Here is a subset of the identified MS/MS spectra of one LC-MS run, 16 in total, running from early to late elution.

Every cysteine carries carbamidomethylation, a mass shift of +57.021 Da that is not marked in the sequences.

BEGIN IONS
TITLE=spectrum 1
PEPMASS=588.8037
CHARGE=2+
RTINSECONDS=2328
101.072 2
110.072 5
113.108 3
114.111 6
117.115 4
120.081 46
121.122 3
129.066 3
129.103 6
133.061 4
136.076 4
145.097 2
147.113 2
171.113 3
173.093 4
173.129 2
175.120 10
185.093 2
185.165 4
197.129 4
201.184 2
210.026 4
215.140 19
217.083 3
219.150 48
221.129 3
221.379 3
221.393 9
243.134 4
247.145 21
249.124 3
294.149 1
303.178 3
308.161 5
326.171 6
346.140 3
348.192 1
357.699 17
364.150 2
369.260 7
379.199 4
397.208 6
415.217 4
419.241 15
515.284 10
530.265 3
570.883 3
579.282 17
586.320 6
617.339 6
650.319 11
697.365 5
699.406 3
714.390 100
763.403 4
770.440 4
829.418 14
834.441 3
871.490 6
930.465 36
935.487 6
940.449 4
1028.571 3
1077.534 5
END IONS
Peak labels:
175.120  y1
303.178  y2
617.339  y5
714.390  y6
357.699  y6++
829.418  y7
415.217  y7++
930.465  y8
1077.534  y9
247.145  b2
348.192  b3
697.365  y6-NH3
530.265  y9-H2O++
219.150  a2
185.093  int PS
217.083  int TD
221.129  int FT-CO
249.124  int FT
346.140  int FTD-H2O
364.150  int FTD
101.072  imm Q
120.081  imm F
Candidate sequences:
* VFTDPSNLQR	99%

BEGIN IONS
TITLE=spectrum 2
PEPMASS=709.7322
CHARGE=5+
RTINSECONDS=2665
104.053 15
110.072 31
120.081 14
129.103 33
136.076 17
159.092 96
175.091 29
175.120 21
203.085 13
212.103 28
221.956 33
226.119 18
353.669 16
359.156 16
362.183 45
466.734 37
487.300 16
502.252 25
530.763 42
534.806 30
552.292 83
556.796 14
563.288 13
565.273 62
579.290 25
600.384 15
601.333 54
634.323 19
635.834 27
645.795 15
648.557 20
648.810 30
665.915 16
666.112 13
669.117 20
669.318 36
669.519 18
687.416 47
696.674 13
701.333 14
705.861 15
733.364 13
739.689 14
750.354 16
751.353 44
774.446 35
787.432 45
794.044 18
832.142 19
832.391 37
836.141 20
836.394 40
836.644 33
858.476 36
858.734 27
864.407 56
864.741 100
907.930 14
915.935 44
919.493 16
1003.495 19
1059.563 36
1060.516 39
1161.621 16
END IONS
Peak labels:
175.120  y1
487.300  y4
600.384  y5
687.416  y6
774.446  y7
556.796  y10++
733.364  y13++
915.935  y16++
696.674  y18+++
739.689  y19+++
794.044  y20+++
864.407  y22+++
669.117  y28^5
203.085  b2
175.091  a2
565.273  int PPQNQ
751.353  int PPQNQW
104.053  imm M
110.072  imm H
136.076  imm Y
159.092  imm W
669.318  y28^5 13C
669.519  y28^5 13C2
864.741  y22+++ 13C
Candidate sequences:
* MAPPQNQWPNYEEKPHMHTDSNHSSIAIQR picked at isotope +1	90%
Organism: Homo sapiens

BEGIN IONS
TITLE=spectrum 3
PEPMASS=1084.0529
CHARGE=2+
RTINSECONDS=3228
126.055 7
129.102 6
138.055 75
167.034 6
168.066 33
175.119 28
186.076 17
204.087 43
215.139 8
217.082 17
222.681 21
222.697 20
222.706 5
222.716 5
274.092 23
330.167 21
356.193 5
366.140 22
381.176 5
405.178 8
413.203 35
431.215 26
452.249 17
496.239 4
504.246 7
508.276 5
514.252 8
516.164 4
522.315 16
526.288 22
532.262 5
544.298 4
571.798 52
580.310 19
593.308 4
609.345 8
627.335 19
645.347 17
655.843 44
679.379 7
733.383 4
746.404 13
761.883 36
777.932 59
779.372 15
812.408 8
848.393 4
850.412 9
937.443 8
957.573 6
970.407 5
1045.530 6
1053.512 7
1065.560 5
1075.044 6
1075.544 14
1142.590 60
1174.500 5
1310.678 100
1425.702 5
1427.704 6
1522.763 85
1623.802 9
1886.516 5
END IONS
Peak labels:
175.119  y1
522.315  y4
609.345  y5
746.404  y6
1045.530  y9
1142.590  y10
571.798  y10++
1310.678  y12
655.843  y12++
1425.702  y13
1522.763  y14
761.883  y14++
1623.802  y15
812.408  y15++
217.082  b2
330.167  b3
431.215  b4
544.298  b5
645.347  b6
413.203  b4-H2O
526.288  b5-H2O
627.335  b6-H2O
1075.044  p-H2O++
1075.544  p-NH3++
215.139  int LT
381.176  int PDPA
Candidate sequences:
* SELTLTPDPAPPMAHSPLHR	99%
Organism: Homo sapiens

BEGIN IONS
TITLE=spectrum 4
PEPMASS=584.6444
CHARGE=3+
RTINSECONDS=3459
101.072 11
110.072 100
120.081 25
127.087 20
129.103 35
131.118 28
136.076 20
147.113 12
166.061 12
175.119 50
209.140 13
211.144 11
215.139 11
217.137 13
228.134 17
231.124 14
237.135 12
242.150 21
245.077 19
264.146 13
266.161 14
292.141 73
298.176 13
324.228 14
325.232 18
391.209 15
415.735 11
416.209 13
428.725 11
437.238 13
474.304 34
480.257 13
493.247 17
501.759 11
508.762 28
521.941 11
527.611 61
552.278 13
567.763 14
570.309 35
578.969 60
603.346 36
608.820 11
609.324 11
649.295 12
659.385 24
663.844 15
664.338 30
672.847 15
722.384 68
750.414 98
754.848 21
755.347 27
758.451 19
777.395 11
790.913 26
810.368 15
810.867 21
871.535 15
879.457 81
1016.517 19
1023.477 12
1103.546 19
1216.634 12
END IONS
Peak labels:
175.119  y1
474.304  y4
603.346  y5
750.414  y6
879.457  y7
1016.517  y8
508.762  y8++
1103.546  y9
552.278  y9++
1216.634  y10
608.820  y10++
672.847  y11++
722.384  y12++
790.913  y13++
527.611  y13+++
437.238  b7++
501.759  b8++
663.844  y11-H2O++
664.338  y11-NH3++
292.141  b2-NH3
391.209  b3-NH3
428.725  b7-NH3++
493.247  b8-NH3++
578.969  p-NH3+++
209.140  int HV-CO
228.134  int VQ
237.135  int HV
242.150  int QL
101.072  imm Q
110.072  imm H
120.081  imm F
609.324  y10++ 13C
Candidate sequences:
* [Carbamyl]-KHVQLSHEFESLVR	99%
Organism: Homo sapiens

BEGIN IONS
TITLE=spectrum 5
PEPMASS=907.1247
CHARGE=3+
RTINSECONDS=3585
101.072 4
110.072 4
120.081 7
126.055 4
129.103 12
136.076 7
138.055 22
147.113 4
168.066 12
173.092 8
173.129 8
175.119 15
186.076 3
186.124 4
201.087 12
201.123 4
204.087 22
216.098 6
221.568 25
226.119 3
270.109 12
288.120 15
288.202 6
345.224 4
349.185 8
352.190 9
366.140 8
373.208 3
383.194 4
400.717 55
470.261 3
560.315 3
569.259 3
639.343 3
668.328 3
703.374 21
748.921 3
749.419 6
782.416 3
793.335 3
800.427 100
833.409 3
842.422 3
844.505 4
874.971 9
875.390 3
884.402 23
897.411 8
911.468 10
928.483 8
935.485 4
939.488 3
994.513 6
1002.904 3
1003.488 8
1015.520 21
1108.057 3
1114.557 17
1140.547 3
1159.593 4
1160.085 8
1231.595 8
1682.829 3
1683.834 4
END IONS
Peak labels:
175.119  y1
349.185  y3
703.374  y7
352.190  y7++
800.427  y8
400.717  y8++
928.483  y9
1015.520  y10
1682.829  y16
1159.593  y22++
201.087  b2
288.120  b3
782.416  y8-H2O
911.468  y9-NH3
270.109  b3-H2O
383.194  b4-H2O
833.409  b8-H2O
173.092  a2
173.129  int SI-CO
186.124  int GK
201.123  int SI
216.098  int SQ
226.119  int PQ
569.259  int PQLDD
668.328  int PQLDDV
101.072  imm Q
136.076  imm Y
1160.085  y22++ 13C
1683.834  y16 13C
Candidate sequences:
* AESISSLYGKPQLDDVSQPPGSLSSR picked at isotope +1	90%
Organism: Homo sapiens

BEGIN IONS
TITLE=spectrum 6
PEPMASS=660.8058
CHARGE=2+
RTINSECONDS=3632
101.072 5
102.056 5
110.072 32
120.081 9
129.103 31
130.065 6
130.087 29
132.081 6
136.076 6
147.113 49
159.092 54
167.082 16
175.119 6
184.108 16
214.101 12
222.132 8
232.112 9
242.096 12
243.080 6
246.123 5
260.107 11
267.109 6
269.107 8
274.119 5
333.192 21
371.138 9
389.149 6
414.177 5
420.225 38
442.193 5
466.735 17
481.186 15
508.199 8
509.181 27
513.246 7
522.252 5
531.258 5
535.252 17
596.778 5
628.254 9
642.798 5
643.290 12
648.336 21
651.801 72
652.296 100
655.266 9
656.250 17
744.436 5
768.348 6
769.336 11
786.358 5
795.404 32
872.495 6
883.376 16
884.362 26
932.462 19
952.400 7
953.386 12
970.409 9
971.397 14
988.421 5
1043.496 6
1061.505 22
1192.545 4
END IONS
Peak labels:
147.113  y1
333.192  y2
420.225  y3
535.252  y4
648.336  y5
795.404  y6
932.462  y7
466.735  y7++
1061.505  y8
531.258  y8++
1192.545  y9
596.778  y9++
260.107  b2
389.149  b3
786.358  b6
988.421  b8
129.103  y1-H2O
130.087  y1-NH3
1043.496  y8-H2O
522.252  y8-H2O++
242.096  b2-H2O
243.080  b2-NH3
371.138  b3-H2O
508.199  b4-H2O
509.181  b4-NH3
655.266  b5-H2O
656.250  b5-NH3
768.348  b6-H2O
769.336  b6-NH3
883.376  b7-H2O
884.362  b7-NH3
442.193  b7-H2O++
970.409  b8-H2O
971.397  b8-NH3
101.072  a1
232.112  a2
651.801  p-H2O++
652.296  p-NH3++
246.123  int SW-CO
267.109  int EH
274.119  int SW
414.177  int EHF
513.246  int HFLD
102.056  imm E
110.072  imm H
120.081  imm F
159.092  imm W
Candidate sequences:
* QMEHFLDSWK	99%
Organism: Homo sapiens

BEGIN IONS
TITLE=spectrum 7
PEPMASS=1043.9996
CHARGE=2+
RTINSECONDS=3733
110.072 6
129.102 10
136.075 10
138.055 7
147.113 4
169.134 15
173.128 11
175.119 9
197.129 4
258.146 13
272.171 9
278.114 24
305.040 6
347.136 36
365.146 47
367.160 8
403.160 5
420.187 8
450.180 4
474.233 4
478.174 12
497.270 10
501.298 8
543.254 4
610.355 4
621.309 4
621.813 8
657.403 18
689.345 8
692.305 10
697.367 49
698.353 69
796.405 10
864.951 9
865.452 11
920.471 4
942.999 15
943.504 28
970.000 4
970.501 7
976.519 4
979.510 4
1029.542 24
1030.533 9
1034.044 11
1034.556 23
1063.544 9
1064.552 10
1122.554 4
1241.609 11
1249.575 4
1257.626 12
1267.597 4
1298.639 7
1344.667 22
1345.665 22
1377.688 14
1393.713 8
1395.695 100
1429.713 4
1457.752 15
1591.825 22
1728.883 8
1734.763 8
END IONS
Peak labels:
147.113  y1
1029.542  y9
1241.609  y11
621.309  y11++
1298.639  y12
1395.695  y13
698.353  y13++
1591.825  y15
796.405  y15++
278.114  b2
365.146  b3
692.305  b6
129.102  y1-H2O
1377.688  y13-H2O
689.345  y13-H2O++
347.136  b3-H2O
478.174  b4-H2O
169.134  int PV-CO
197.129  int PV
367.160  int PGPN[Deamidated]
110.072  imm H
136.075  imm Y
Candidate sequences:
* YNSMPVPGPN[Deamidated]GTILMETHK	90%
Organism: Homo sapiens

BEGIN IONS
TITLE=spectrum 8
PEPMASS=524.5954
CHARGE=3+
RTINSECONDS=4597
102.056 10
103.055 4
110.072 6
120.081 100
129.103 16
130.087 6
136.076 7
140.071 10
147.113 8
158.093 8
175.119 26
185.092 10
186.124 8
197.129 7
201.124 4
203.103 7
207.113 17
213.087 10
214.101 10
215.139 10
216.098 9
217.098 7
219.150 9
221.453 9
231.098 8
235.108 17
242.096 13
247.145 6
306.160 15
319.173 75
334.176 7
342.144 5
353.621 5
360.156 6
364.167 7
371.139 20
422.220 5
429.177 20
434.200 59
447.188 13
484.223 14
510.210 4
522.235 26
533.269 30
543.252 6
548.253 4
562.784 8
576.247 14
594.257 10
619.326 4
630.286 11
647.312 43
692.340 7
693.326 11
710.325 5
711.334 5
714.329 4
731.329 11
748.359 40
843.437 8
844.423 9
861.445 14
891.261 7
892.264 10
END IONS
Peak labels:
175.119  y1
319.173  y3
434.200  y4
533.269  y5
647.312  y6
748.359  y7
861.445  y8
231.098  b2
711.334  b6
158.093  y1-NH3
630.286  y6-NH3
731.329  y7-NH3
843.437  y8-H2O
844.423  y8-NH3
422.220  y8-H2O++
213.087  b2-H2O
360.156  b3-H2O
447.188  b4-H2O
594.257  b5-H2O
693.326  b6-H2O
102.056  a1
203.103  a2
197.129  int LT-H2O
207.113  int FS-CO
215.139  int LT
216.098  int TN
217.098  int FS-H2O
219.150  int FV-CO
235.108  int FS
247.145  int FV
334.176  int SFV
120.081  imm F
Candidate sequences:
* ETFSFVLTNVDGSR	99%
Organism: Homo sapiens

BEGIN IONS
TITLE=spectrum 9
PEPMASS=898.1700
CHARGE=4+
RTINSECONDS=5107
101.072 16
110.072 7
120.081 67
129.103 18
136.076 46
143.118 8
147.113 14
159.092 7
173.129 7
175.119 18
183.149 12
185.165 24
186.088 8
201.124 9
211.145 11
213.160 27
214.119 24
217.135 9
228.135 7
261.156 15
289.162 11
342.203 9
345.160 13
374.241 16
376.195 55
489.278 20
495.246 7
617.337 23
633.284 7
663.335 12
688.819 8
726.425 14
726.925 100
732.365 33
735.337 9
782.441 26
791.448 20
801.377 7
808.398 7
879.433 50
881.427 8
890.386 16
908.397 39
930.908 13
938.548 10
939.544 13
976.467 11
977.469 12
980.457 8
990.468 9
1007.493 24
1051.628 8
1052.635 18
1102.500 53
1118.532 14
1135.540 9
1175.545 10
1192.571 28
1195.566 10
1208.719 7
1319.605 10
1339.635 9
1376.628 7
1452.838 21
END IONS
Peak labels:
175.119  y1
289.162  y2
376.195  y3
489.278  y4
617.337  y5
732.365  y6
879.433  y7
1007.493  y8
1135.540  y9
1192.571  y10
1339.635  y11
633.284  b6
908.397  b9
1118.532  b11
1319.605  b13
1376.628  b14
688.819  b14++
990.468  y8-NH3
495.246  y8-H2O++
1175.545  y10-NH3
890.386  b9-H2O
977.469  b20-H2O++
173.129  int LS-CO
183.149  int PL-CO
186.088  int GQ
201.124  int LS
211.145  int PL
228.135  int LN
101.072  imm Q
120.081  imm F
136.076  imm Y
Candidate sequences:
* KENSSSSSTPLSNGPLNGDVDYFGQQFDQISNR picked at isotope +1	85%
* another sequence or form	15%
Organism: Homo sapiens

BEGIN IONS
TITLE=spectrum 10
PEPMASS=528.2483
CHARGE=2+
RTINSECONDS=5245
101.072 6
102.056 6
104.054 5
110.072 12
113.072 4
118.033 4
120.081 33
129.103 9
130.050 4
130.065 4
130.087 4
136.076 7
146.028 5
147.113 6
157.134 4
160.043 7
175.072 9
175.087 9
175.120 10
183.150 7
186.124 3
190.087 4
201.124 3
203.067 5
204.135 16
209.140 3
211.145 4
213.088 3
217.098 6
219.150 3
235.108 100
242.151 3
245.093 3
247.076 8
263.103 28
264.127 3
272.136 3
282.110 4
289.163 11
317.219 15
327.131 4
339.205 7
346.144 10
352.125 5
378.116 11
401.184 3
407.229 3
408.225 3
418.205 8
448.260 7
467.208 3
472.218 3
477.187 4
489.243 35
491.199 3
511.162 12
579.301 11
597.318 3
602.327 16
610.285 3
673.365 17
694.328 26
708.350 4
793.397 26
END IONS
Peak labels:
147.113  y1
204.135  y2
317.219  y3
448.260  y4
579.301  y5
694.328  y6
793.397  y7
263.103  b2
129.103  y1-H2O
130.087  y1-NH3
186.124  y2-H2O
245.093  b2-H2O
235.108  a2
247.076  int N[Deamidated]M
346.144  int VN[Deamidated]M
378.116  int N[Deamidated]MM
477.187  int VN[Deamidated]MM
491.199  int N[Deamidated]MML
104.054  imm M
120.081  imm F
Candidate sequences:
* DFVN[Deamidated]MMLGK	99%
Organism: Homo sapiens

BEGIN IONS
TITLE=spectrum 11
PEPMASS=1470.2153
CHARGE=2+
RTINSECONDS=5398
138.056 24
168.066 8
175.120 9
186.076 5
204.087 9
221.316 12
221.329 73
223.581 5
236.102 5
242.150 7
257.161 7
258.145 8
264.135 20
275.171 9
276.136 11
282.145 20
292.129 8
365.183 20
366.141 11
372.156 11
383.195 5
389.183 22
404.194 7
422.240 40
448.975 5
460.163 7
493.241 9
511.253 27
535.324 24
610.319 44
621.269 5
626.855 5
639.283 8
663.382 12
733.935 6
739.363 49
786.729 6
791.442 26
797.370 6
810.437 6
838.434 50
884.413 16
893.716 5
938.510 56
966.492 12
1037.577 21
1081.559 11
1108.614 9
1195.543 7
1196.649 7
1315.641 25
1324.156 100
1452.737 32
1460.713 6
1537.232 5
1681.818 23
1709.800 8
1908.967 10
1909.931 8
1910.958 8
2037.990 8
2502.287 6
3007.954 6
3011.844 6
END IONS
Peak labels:
275.171  y2
422.240  y3
535.324  y4
663.382  y5
791.442  y6
938.510  y7
1037.577  y8
1108.614  y9
1452.737  y13
1681.818  y15
2037.990  y18
1324.156  y24++
292.129  b2
389.183  b3
257.161  y2-H2O
258.145  y2-NH3
1315.641  y24-NH3++
372.156  b3-NH3
884.413  b8-NH3
264.135  a2
1460.713  p-H2O++
242.150  int QL
276.136  int FQ
282.145  int PPS
383.195  int PPST
404.194  int FQQ
511.253  int PPSTQ
610.319  int PPSTQV
Candidate sequences:
* QYPPSTQVEVQNDGAESAVFQQLFQK picked at isotope +1	90%
Organism: Homo sapiens

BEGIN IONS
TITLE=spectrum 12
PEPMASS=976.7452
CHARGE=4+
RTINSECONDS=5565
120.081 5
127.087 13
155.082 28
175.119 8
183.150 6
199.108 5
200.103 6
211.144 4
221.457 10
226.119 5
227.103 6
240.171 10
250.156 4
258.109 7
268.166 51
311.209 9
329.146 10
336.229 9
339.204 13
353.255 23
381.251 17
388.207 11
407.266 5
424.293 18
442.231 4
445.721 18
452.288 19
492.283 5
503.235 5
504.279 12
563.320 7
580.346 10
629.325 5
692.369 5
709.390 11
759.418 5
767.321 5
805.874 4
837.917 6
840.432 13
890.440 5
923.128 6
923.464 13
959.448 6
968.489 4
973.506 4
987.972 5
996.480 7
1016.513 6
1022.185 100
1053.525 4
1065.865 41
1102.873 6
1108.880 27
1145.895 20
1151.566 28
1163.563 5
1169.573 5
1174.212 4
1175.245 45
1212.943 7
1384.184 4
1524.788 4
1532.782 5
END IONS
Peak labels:
175.119  y1
504.279  y4
388.207  y6++
890.440  y7
445.721  y7++
503.235  y8++
805.874  y14++
996.480  y17++
1384.184  y24++
923.128  y24+++
1532.782  y27++
1022.185  y27+++
1065.865  y28+++
1108.880  y29+++
1151.566  y30+++
1175.245  y31+++
1212.943  y32+++
155.082  b2
268.166  b3
381.251  b4
452.288  b5
580.346  b6
709.390  b7
840.432  b8
987.972  y17-NH3++
250.156  b3-H2O
563.320  b6-NH3
692.369  b7-NH3
127.087  a2
240.171  a3
353.255  a4
424.293  a5
183.150  int PL-CO
199.108  int PT
200.103  int AQ
211.144  int PL
226.119  int PQ
227.103  int PE
258.109  int QE
329.146  int AQE
339.204  int LPQ
442.231  int LAQE
923.464  y24+++ 13C
Candidate sequences:
* GPLLAQEMPTVSVLEYALPQRPPQGPEDDRDLSER	90%
Organism: Homo sapiens

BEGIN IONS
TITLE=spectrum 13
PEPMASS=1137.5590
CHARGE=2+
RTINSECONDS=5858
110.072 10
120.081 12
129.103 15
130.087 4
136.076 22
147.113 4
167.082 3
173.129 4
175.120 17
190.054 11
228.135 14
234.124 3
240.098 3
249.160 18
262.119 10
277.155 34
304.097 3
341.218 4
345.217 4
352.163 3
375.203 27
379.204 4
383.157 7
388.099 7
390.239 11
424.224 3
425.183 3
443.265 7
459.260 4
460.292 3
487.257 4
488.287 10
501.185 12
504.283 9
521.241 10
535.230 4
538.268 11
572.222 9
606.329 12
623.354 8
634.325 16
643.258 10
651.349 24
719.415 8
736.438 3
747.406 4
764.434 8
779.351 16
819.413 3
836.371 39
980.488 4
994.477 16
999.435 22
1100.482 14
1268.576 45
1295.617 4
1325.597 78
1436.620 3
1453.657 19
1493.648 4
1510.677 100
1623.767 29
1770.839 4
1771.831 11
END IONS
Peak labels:
175.120  y1
375.203  y3
535.230  y4
779.351  y6
836.371  y7
999.435  y8
1100.482  y9
1268.576  y11
1325.597  y12
1453.657  y13
1510.677  y14
1623.767  y15
1770.839  y16
277.155  b2
390.239  b3
504.283  b4
651.349  b5
764.434  b6
1436.620  y13-NH3
1493.648  y14-NH3
487.257  b4-NH3
634.325  b5-NH3
747.406  b6-NH3
249.160  a2
623.354  a5
736.438  a6
228.135  int LN
234.124  int NF-CO
262.119  int NF
341.218  int LLN
488.287  int LLNF
120.081  imm F
136.076  imm Y
Candidate sequences:
* YLLNFIGQGPATYGPFCAER	99%
Organism: Homo sapiens

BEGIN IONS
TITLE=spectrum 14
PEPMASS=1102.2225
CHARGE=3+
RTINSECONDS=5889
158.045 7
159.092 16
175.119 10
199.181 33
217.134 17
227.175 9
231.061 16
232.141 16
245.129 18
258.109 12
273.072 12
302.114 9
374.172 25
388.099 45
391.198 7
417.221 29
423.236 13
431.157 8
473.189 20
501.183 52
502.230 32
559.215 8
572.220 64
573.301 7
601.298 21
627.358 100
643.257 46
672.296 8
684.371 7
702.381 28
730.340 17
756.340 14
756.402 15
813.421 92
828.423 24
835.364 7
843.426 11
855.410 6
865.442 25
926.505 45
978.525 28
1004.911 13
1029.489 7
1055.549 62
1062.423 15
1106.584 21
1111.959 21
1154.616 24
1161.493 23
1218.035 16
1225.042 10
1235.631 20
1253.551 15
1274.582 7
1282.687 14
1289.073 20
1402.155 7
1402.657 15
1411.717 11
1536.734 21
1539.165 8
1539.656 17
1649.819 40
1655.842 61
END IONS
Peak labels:
175.119  y1
232.141  y2
417.221  y4
627.358  y6
756.402  y7
813.421  y8
926.505  y9
1055.549  y10
1154.616  y11
1282.687  y12
1411.717  y13
1655.842  y15
828.423  y15++
702.381  b7
865.442  b8
978.525  b9
1106.584  b10
1235.631  b11
1536.734  b13
1649.819  b14
684.371  b7-H2O
217.134  int PF-CO
245.129  int PF
258.109  int QE
302.114  int WD
374.172  int PFE
431.157  int EWD
502.230  int PFEQ
559.215  int QEWD
601.298  int PFEQV
730.340  int PFEQVE
159.092  imm W
Candidate sequences:
* KASQTSVYLQEWDIPFEQVELGEPIGQGR	99%
Organism: Homo sapiens

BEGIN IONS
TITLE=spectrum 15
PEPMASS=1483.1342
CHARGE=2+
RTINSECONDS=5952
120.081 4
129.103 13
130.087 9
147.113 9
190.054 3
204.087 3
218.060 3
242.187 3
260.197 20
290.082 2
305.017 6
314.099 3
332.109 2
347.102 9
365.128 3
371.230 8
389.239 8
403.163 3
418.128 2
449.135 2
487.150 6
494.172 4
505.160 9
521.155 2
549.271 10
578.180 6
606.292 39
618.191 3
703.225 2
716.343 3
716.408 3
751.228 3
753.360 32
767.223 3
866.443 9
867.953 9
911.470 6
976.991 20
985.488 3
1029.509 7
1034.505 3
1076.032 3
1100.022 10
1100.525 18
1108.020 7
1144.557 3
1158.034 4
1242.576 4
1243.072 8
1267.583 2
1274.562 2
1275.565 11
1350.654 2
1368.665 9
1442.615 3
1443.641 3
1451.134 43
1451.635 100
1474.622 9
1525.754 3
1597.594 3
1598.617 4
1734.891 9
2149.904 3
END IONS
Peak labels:
147.113  y1
260.197  y2
389.239  y3
549.271  y4
606.292  y5
753.360  y6
866.443  y7
1029.509  y8
1368.665  y11
1734.891  y14
867.953  y14++
911.470  y15++
976.991  y16++
1034.505  y17++
1108.020  y18++
1274.562  y21++
418.128  b3
505.160  b4
751.228  b6
1597.594  b13
129.103  y1-H2O
130.087  y1-NH3
242.187  y2-H2O
371.230  y3-H2O
1350.654  y11-H2O
1242.576  y21-CH4SO++
487.150  b4-H2O
618.191  b5-H2O
1451.134  p-CH4SO++
1474.622  p-NH3++
218.060  int GC
290.082  int CE
314.099  int EDS-H2O
332.109  int EDS
347.102  int GCE
365.128  int FGC
403.163  int CEL
449.135  int DSMD
494.172  int FGCE
120.081  imm F
1243.072  y21-CH4SO++ 13C
1451.635  p-CH4SO++ 13C
Candidate sequences:
* [Acetyl]-MEDSMDM[Oxidation]DMSPLRPQNYLFGCELK	95%
Organism: Homo sapiens

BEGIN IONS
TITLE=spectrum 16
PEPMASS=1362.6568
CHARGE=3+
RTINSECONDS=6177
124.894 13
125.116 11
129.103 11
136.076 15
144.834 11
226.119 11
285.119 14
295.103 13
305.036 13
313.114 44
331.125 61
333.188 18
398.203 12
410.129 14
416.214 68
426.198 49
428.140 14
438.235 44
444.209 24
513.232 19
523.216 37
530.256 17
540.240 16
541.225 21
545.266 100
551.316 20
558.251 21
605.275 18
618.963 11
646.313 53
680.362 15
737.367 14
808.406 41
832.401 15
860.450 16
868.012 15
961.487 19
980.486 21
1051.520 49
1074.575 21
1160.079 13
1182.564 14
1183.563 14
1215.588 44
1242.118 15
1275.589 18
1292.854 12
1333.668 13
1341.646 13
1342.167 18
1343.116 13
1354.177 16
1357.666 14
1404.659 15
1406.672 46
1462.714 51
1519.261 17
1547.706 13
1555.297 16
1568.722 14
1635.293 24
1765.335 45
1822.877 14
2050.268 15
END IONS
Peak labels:
438.235  y3
551.316  y4
680.362  y5
808.406  y6
1051.520  y8
832.401  y13++
1160.079  y19++
1341.646  y22++
1462.714  y24++
1519.261  y25++
331.125  b4
444.209  b5
558.251  b6
1275.589  b12
1404.659  b13
1342.167  b24++
129.103  y1-H2O
313.114  b4-H2O
426.198  b5-H2O
540.240  b6-H2O
541.225  b6-NH3
416.214  a5
530.256  a6
605.275  int PYCAL
136.076  imm Y
Candidate sequences:
* N[Deamidated]GTGINPYCALIEEAYGLDKIEFLQSHENQEIYQK	90%
Organism: Homo sapiens

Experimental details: Organism(s): Homo sapiens. Sample conditions: material: kidney tissue; method: LC-MS/MS, Q Exactive HF. Proteins were proteolysed with trypsin. Fragmentation was done with HCD.